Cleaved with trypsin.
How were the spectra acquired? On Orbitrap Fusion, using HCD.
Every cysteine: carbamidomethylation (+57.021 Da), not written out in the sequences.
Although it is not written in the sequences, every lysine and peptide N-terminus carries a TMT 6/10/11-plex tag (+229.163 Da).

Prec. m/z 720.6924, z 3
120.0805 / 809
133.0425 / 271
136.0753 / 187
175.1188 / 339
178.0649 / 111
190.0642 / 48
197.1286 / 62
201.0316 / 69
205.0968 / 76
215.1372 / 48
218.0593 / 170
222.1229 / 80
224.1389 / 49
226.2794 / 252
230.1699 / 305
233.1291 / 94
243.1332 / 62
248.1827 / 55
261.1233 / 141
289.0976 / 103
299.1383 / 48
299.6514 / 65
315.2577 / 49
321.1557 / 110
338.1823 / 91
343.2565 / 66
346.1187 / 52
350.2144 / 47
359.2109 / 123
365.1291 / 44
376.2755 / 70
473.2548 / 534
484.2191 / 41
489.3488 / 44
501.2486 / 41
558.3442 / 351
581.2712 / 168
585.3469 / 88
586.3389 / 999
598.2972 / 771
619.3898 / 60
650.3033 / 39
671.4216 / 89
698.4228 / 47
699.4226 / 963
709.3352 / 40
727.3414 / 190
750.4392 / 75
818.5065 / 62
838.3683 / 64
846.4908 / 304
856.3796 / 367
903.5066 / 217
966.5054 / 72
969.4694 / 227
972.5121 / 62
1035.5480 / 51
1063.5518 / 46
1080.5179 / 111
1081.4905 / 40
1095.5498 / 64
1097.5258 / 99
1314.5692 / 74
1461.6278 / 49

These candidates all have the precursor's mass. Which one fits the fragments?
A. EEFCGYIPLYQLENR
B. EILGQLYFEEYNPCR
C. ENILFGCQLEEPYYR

C, ENILFGCQLEEPYYR.

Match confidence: 99%
Ions assigned: 586.34 -> b3, 699.42 -> b4, 120.08 -> immonium F, 598.30 -> y4, 473.25 -> b2, 856.38 -> y6, 558.34 -> a3, 175.12 -> y1, 230.17 -> intact tag, 846.49 -> b5, 133.04 -> immonium C(cam), 969.47 -> y7, 903.51 -> b6, 727.34 -> y5, 136.08 -> immonium Y, 218.06 -> internal-GC, 581.27 -> y4-NH3, 261.12 -> internal-PY, 359.21 -> b1, 321.16 -> y2-NH3, 289.10 -> internal-CQ, 1097.53 -> y8, 233.13 -> internal-PY-CO, 338.18 -> y2, 205.10 -> internal-FG, 1314.57 -> y10, 299.65 -> y4++, 838.37 -> y6-H2O, 243.13 -> internal-LE, 346.12 -> internal-GCQ, 1035.55 -> a7, 1461.63 -> y11, 215.14 -> internal-LE-CO, 190.06 -> internal-GC-CO, 1063.55 -> b7, 365.13 -> internal-FGC, 501.25 -> y3, 484.22 -> y3-NH3, 709.34 -> y5-H2O